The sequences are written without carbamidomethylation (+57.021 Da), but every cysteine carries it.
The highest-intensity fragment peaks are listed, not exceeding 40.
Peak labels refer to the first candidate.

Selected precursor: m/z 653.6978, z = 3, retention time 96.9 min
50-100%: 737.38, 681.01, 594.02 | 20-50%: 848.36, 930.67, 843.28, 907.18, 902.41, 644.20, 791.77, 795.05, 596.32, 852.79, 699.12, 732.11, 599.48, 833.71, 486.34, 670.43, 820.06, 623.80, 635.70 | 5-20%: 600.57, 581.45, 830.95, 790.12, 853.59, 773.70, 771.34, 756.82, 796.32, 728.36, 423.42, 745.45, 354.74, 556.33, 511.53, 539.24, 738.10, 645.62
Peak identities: 644.20 is y6, 848.36 is y8 +GF, 594.02 is y12^2+, 681.01 is y14^2+ +SS, 737.38 is y15^2+ +L, 830.95 is y17^2+ +SV, 486.34 is b5, 599.48 is b6 +L, 556.33 is b12^2+, 907.18 is b19^2+, 581.45 is b6-H2O, 820.06 is b17-H2O^2+
Shortlist:
1. GIESVLSSGPLAGFPMLGVK, 0.90
Modifications: none; Formula: C89H147N21O26S; Share of listed intensity explained: 43%; Bond coverage: 7 of 19; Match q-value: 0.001; Observed mass: 1958.072 Da; Residues the ladder does not order: G1-E3, S4-V5, G9-A12, G13-F14, P15-V19

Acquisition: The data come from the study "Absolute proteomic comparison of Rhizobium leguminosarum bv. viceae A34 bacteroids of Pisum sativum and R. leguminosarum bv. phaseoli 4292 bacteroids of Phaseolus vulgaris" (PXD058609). Recorded for this sample: material: root nodule bacteroids. The digestion used trypsin. Fragment spectra were generated by CID and measured on LTQ Orbitrap. Low-resolution MS/MS; allow 0.5 m/z on fragment masses.